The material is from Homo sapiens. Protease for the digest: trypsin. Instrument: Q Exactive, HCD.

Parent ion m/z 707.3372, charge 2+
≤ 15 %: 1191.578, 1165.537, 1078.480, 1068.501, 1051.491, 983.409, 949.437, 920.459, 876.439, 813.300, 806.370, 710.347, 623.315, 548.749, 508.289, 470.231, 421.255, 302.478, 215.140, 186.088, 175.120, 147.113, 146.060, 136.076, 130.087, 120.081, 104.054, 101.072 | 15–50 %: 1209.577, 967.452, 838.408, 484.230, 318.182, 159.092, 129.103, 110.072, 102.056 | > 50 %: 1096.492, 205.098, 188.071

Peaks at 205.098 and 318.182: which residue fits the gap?
Gap 113.084: leucine or isoleucine (L/I), residue mass 113.084.

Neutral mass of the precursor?
Evaluating 2 × (m/z − 1.00728) gives 1412.660 Da.

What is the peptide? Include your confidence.
IGLHSDSQEELW - almost certain

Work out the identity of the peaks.
m/z 101.072: immonium Q
m/z 102.056: immonium E
m/z 110.072: immonium H
m/z 159.092: immonium W
m/z 205.098: y1
m/z 318.182: y2
m/z 421.255: b4
m/z 484.230: b9^2
m/z 508.289: b5
m/z 548.749: b10^2
m/z 623.315: b6
m/z 710.347: b7
m/z 838.408: b8
m/z 949.437: b9-H2O
m/z 967.452: b9
m/z 1068.501: a10
m/z 1078.480: b10-H2O
m/z 1096.492: b10
m/z 1191.578: b11-H2O
m/z 1209.577: b11

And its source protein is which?
Collagen alpha-1(XVII) chain (COL17A1, Q9UMD9), residues 538 to 549.

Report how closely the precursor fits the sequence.
With a calculated m/z of 707.3359, the error comes to +1.9 ppm.